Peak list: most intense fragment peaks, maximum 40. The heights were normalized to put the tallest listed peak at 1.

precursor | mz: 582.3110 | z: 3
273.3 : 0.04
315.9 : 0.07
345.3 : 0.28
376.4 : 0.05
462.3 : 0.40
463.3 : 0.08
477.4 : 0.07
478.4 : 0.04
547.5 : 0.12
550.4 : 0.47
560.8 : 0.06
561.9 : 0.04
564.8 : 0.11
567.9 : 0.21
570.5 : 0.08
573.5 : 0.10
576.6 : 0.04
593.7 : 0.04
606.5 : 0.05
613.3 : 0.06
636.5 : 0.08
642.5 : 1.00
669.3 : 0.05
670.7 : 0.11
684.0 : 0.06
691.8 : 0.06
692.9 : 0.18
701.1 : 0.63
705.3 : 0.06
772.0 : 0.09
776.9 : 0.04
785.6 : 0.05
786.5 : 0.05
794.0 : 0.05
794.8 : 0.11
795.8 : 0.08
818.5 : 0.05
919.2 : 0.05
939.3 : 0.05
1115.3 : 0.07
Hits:
1. [TMT6plex]-DERPVTIQDTWR, probability 0.99
Modifications: a TMT 6/10/11-plex tag on the N-terminus
Formula: C73[13C]4H122N21[15N]O24
Monoisotopic mass: 1743.9107 Da
Mass error: +0.3 ppm
Backbone bonds with an ion: 7 of 11
Protein's organism: Homo sapiens
Measured neutral mass: 1743.911 Da
Ions assigned:
315.9	b3++
345.3	b1
462.3	y3
463.3	y3 isotope
613.3	b3-NH3
636.5	y10++
642.5	b9++
684.0	b10-H2O++
692.9	b10++
701.1	y11++
705.3	y5
776.9	b11-H2O++
818.5	y6

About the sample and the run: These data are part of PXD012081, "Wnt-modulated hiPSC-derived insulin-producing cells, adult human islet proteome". Sample organism: Homo sapiens. Cells and islets lysed, FASP digestion, TMT 11-plex labelling, offline basic pH reversed-phase fractionation into 12 fractions; nanoLC (Accucore C18, 2.5 h gradient) on Orbitrap Fusion with multi-notch SPS-MS3 quantification. Recorded for this sample: run type: fraction series; material: hiPSC-derived pancreatic endocrine cells and adult pancreatic islets (mixed in TMT pool); extract: basic pH reversed-phase peptide fraction. Protease used: trypsin. How were the spectra acquired? On Orbitrap Fusion, using CID. Fragments were measured at unit resolution, so match them within 0.5 m/z.